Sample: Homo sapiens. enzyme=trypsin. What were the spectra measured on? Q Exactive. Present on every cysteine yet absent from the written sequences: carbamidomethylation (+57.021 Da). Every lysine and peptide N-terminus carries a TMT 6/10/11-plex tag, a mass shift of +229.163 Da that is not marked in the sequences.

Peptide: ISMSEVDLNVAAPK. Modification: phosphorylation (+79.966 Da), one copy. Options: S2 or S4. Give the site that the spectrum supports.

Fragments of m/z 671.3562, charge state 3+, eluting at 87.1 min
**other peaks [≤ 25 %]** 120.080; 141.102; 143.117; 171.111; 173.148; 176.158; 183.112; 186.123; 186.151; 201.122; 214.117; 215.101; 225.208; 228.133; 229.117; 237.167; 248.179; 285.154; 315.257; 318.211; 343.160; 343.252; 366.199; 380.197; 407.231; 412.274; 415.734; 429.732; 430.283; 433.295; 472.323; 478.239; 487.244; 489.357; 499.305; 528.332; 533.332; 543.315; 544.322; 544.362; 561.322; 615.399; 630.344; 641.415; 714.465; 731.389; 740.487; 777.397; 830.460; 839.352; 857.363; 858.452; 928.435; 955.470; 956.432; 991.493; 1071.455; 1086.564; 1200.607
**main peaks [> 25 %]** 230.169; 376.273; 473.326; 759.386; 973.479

The site turns out to be S4: ISMS(+79.97)EVDLNVAAPK. The observation of b2 at 430.283 and b3 at 561.322 is consistent with S4 and inconsistent with S2.

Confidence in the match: 98%
Peaks accounted for:
* 143.117 = int(VA-28)
* 171.111 = int(VA)
* 186.123 = int(NV-28)
* 201.122 = int(EV-28)
* 214.117 = int(NV)
* 215.101 = int(VD)
* 228.133 = int(LN)
* 229.117 = int(EV)
* 230.169 = whole tag
* 237.167 = y2^2
* 285.154 = int(NVA)
* 315.257 = a1
* 343.160 = int(DLN)
* 343.252 = b1
* 376.273 = y1
* 412.274 = b2-18
* 430.283 = b2
* 473.326 = y2
* 533.332 = a3
* 543.315 = b3-18
* 544.362 = y3
* 561.322 = b3
* 615.399 = y4
* 630.344 = b4-98
* 714.465 = y5
* 759.386 = b5-98
* 839.352 = b5-18
* 857.363 = b5
* 858.452 = b6-98
* 928.435 = a6
* 956.432 = b6
* 973.479 = b7-98
* 1071.455 = b7
* 1086.564 = b8-98
* 1200.607 = b9-98